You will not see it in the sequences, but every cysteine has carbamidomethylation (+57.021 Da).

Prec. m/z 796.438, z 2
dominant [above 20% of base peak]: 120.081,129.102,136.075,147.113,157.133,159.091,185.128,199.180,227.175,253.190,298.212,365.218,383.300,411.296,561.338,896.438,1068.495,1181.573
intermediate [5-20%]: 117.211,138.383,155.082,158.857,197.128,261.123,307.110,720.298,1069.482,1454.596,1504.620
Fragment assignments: 147.113 [y1 +K]; 365.218 [y3 +AF]; 561.338 [y5 +PV]; 1068.495 [y10]; 1181.573 [y11 +I]; 185.128 [b2 +IA]; 298.212 [b3 +I]; 411.296 [b4 +I]; 129.102 [y1-H2O]; 157.133 [a2]; 383.300 [a4]; 197.128 [internal PV]; 199.180 [internal II-CO]; 227.175 [internal II]; 120.081 [F immonium]; 136.075 [Y immonium]
Possible peptides: {"IAIIIGDGYDPVAFK": "99%"}
Share of listed intensity explained: 74% | Source protein: Catalase (ASPBRDRAFT_130627, A0A1L9UD77) | Protein's organism: Aspergillus brasiliensis | Residues whose order the peaks leave open: I1-A2, G6-D10, P11-V12, A13-F14

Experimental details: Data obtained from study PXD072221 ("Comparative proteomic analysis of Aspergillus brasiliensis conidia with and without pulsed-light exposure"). Derived from Aspergillus brasiliensis CBS 101740. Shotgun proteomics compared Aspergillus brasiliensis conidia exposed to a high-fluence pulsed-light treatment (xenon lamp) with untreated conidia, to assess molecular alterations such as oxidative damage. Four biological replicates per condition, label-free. Conditions of this sample: strain: CBS 101740; material: conidia; treatment: untreated control; dose: 0 J/cm2. Digestion: trypsin. The mass spectrometer used for acquisition was Q Exactive HF.